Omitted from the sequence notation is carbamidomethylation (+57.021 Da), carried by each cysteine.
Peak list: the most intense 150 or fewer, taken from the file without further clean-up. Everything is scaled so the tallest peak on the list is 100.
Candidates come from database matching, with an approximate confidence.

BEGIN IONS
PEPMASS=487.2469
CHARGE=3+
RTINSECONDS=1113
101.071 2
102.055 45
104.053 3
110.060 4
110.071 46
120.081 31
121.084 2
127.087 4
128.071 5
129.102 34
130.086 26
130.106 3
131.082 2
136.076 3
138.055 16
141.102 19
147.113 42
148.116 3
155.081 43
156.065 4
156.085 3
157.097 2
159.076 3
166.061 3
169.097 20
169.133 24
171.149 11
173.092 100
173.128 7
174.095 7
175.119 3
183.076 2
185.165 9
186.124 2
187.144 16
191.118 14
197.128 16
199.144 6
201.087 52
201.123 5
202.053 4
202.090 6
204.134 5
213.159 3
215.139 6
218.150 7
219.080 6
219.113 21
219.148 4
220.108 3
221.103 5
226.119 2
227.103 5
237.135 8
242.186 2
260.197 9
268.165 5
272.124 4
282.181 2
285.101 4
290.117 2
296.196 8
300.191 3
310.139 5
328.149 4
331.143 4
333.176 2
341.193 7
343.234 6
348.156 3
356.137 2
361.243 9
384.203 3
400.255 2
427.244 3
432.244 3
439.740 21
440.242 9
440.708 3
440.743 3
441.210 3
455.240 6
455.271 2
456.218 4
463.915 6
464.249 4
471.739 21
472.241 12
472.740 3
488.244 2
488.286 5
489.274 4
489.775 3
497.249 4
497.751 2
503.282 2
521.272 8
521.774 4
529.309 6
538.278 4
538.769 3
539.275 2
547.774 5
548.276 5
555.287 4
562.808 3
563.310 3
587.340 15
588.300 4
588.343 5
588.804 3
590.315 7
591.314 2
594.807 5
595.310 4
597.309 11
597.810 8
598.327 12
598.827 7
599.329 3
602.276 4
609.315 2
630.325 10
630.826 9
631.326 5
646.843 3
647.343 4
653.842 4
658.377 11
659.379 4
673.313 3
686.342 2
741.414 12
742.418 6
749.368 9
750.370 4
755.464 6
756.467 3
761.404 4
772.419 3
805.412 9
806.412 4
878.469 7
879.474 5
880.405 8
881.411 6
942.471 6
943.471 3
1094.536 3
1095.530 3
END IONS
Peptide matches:
1. AEAFVHM[Oxidation]APETLK - secure
Mods: oxidation on M7
Calculated mass: 1458.7177 Da
Error: +0.8 ppm
Share of listed intensity explained: 64%
Cleavages seen: 10 of 12
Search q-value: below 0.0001
Protein: Cyclic pyranopterin monophosphate synthase (moaC, B6EGI3)
Observed mass: 1458.719 Da
Stretches of unproven order: A1-E2, P9-E10
Identified fragments: 102.055 (imm. E), 104.053 (imm. M), 110.071 (imm. H), 120.081 (imm. F), 121.084 (imm. F iso1), 129.102 (y1-H2O), 130.086 (y1-NH3), 130.106 (y1-H2O iso1), 147.113 (y1), 148.116 (y1 iso1), 173.092 (a2), 174.095 (a2 iso1), 183.076 (b2-H2O), 187.144 (internal TL-CO), 191.118 (internal AF-CO), 197.128 (internal TL-H2O), 201.087 (b2), 202.090 (b2 iso1), 215.139 (internal TL), 219.080 (internal M[Oxidation]A), 219.113 (internal AF), 227.103 (internal PE), 237.135 (y4-NH3^2), 242.186 (y2-H2O), 260.197 (y2), 272.124 (b3), 285.101 (internal HM[Oxidation]), 310.139 (internal PET-H2O), 328.149 (internal PET), 343.234 (y3-H2O), 348.156 (internal EAF), 356.137 (internal HM[Oxidation]A), 361.243 (y3), 384.203 (internal FVH), 439.740 (y8-CH4SO^2), 440.242 (y8-CH4SO^2 iso1), 440.743 (y8-CH4SO^2 iso2), 455.240 (internal AFVH), 471.739 (y8^2), 472.241 (y8^2 iso1), 472.740 (y8^2 iso2), 489.274 (y9-CH4SO^2), 489.775 (y9-CH4SO^2 iso1), 521.272 (y9^2), 521.774 (y9^2 iso1), 562.808 (y10-CH4SO^2), 563.310 (y10-CH4SO^2 iso1), 587.340 (y5), 588.343 (y5 iso1), 594.807 (y10^2), 595.310 (y10^2 iso1), 598.327 (y11-CH4SO^2), 598.827 (y11-CH4SO^2 iso1), 599.329 (y11-CH4SO^2 iso2), 630.325 (y11^2), 630.826 (y11^2 iso1), 631.326 (y11^2 iso2), 658.377 (y6), 659.379 (y6 iso1), 741.414 (y7-CH4SO), 742.418 (y7-CH4SO iso1), 805.412 (y7), 806.412 (y7 iso1), 878.469 (y8-CH4SO), 879.474 (y8-CH4SO iso1), 942.471 (y8), 943.471 (y8 iso1)
Likely interfering peptide: APVVTIMGHVDHGK, charge 3, m/z 487.59; its peaks: 169.097 (b2), 204.134 (y2), 268.165 (b3), 341.193 (y3), 456.218 (y4), 555.287 (y5), 749.368 (y7), 880.405 (y8), 1094.536 (y10)

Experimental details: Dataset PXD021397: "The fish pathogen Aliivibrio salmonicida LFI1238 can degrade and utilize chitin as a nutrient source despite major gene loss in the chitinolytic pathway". Biological source: Aliivibrio salmonicida LFI1238. The sample: strain: LFI1238; medium: minimal medium with 1% beta-chitin as sole carbon source; time: mid-exponential phase. The protease here was trypsin. Instrument: Q Exactive; fragmentation: HCD.